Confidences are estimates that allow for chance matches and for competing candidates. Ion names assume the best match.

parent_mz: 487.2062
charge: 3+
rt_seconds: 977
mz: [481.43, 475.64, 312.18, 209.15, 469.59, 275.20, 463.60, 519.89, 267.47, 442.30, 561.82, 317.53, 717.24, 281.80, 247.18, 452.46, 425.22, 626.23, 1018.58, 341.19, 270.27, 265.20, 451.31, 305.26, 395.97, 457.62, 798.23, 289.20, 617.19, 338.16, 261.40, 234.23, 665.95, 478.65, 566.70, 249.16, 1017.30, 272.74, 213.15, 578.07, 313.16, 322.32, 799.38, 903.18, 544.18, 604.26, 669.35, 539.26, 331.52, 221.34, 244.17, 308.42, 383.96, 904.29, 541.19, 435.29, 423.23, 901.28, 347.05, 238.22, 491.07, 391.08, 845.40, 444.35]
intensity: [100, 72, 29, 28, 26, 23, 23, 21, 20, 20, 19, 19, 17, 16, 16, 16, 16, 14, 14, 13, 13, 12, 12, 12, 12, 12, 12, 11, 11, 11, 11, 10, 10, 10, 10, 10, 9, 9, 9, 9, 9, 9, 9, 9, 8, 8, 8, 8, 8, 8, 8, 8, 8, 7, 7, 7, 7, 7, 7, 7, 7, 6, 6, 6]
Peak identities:
mz,ion
265.20,a2
270.27,y4²⁺
275.20,b2-H2O
312.18,y2
347.05,y8³⁺
425.22,y3
444.35,y10³⁺
451.31,y7²⁺
481.43,precursor-H2O³⁺
519.89,y8²⁺
539.26,y4
541.19,b4-H2O
665.95,y10²⁺
901.28,y7
Assignment: EYEHSC(+57.02)DNLHR 0.99
Formula: C59H86N20O22S
Share of listed intensity explained: 29%
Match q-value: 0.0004
Taxon: Bacillus subtilis
Neutral mass: 1458.597 Da

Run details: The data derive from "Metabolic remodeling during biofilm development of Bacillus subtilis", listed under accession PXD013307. The sample was obtained from Bacillus subtilis subsp. subtilis NCIB 3610 = ATCC 6051 = DSM 10. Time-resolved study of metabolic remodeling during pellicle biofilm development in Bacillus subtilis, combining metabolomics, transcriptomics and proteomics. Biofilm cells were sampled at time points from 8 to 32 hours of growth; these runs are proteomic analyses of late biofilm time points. Recorded for this sample: strain: NCIB 3610; material: pellicle biofilm cells; time: 28 h. Proteins were digested with trypsin. The experiment used HCD for fragmentation. Low-resolution MS/MS; allow 0.5 m/z on fragment masses.